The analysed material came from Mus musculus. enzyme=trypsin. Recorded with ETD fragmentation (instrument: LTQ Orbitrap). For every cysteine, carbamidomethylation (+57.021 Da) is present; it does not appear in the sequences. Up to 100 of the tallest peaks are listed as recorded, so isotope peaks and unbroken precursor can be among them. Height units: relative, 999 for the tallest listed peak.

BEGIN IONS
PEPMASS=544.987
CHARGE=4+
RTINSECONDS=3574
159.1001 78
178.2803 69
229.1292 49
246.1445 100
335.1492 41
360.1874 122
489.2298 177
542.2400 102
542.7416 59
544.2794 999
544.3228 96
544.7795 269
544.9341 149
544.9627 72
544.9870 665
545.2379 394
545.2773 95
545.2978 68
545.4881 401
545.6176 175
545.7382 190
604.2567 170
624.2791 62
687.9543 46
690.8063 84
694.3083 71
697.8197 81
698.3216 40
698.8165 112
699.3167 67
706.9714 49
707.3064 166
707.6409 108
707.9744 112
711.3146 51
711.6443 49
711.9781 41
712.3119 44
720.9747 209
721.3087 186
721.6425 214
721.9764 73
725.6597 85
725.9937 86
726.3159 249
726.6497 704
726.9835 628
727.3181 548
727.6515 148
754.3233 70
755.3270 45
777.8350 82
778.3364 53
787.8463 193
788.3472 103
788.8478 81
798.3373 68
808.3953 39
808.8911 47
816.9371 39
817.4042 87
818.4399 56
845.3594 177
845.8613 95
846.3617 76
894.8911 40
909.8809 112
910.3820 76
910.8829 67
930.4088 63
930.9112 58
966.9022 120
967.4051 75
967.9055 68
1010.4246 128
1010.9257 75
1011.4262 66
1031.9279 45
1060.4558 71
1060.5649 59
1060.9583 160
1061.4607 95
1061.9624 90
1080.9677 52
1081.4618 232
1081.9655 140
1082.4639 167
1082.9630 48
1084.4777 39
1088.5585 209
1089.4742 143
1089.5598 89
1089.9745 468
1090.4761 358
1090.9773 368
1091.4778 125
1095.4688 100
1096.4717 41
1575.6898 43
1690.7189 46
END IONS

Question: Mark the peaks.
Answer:
335.1492  y2
159.1001  z1
624.2791  z5
542.2400  z8^2
690.8063  z11^2
787.8463  z13^2
845.3594  z14^2
909.8809  z15^2
966.9022  z16^2
687.9543  z17^3
246.1445  c2
360.1874  c3
489.2298  c4
604.2567  c5
798.3373  c7
1095.4688  c10
697.8197  c12^2
777.8350  c13^2
894.8911  c15^2
930.4088  c16^2
1010.4246  c17^2
1084.4777  z8+H
1575.6898  z13+H
1690.7189  z14+H
544.9870  p^4
726.3159  p^3
542.7416  z8^2 M+1
545.2379  p^4 M+1
545.4881  p^4 M+2
545.7382  p^4 M+3
698.3216  c12^2 M+1
778.3364  c13^2 M+1
788.3472  z13^2 M+1
788.8478  z13^2 M+2
845.8613  z14^2 M+1
846.3617  z14^2 M+2
910.3820  z15^2 M+1
910.8829  z15^2 M+2
930.9112  c16^2 M+1
967.4051  z16^2 M+1
967.9055  z16^2 M+2
1010.9257  c17^2 M+1
1011.4262  c17^2 M+2
1096.4717  c10 M+1

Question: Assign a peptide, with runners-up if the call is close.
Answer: VENEDHGAPELWCHPACR - 0.99

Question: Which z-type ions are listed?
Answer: z1, z5, z8, z11, z13, z14, z15, z16 and z17.

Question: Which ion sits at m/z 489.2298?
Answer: m/z 489.2298 represents c4, namely the first 4 residues (VENE), charge 1+.

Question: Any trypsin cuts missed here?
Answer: No missed sites.

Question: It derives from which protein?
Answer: F-box only protein 42 (Fbxo42, Q6PDJ6), residues 329 to 346.